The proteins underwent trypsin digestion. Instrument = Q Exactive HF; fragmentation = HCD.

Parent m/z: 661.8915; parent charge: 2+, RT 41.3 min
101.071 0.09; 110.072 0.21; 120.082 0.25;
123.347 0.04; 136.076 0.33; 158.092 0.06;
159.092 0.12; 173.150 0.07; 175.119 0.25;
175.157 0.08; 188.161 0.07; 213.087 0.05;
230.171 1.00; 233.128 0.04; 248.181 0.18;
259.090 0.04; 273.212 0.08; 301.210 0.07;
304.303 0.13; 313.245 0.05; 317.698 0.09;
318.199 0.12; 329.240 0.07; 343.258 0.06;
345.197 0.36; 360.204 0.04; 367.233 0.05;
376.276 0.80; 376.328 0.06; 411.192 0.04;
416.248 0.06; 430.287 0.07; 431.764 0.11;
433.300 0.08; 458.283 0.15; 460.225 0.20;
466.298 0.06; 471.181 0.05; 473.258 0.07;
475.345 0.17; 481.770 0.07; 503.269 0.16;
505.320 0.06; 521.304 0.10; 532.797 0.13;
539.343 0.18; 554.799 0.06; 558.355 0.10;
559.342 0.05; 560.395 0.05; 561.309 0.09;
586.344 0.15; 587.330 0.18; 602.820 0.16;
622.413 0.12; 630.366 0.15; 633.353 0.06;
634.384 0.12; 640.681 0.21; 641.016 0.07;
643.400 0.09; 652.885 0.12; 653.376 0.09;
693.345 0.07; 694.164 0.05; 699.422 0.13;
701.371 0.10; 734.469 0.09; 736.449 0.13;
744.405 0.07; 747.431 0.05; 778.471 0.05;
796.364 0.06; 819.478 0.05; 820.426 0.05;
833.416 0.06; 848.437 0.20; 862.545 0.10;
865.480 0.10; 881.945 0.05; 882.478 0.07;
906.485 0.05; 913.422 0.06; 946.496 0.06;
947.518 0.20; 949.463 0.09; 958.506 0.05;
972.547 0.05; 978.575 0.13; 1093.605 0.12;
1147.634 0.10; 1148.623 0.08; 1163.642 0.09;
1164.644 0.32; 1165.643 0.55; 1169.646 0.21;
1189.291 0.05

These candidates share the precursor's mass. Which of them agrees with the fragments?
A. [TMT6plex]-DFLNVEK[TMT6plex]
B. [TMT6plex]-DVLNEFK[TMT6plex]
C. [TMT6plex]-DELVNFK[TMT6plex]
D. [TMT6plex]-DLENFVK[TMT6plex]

D, which is [TMT6plex]-DLENFVK[TMT6plex].

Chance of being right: 95%
Fragment ions:
* 376.276 = y1
* 475.345 = y2
* 622.413 = y3
* 736.449 = y4
* 978.575 = y6
* 345.197 = b1
* 458.283 = b2
* 587.330 = b3
* 701.371 = b4
* 848.437 = b5
* 947.518 = b6
* 430.287 = a2
* 652.885 = prec-H2O++
* 653.376 = prec-NH3++
* 120.082 = immonium F
* 230.171 = cleaved tag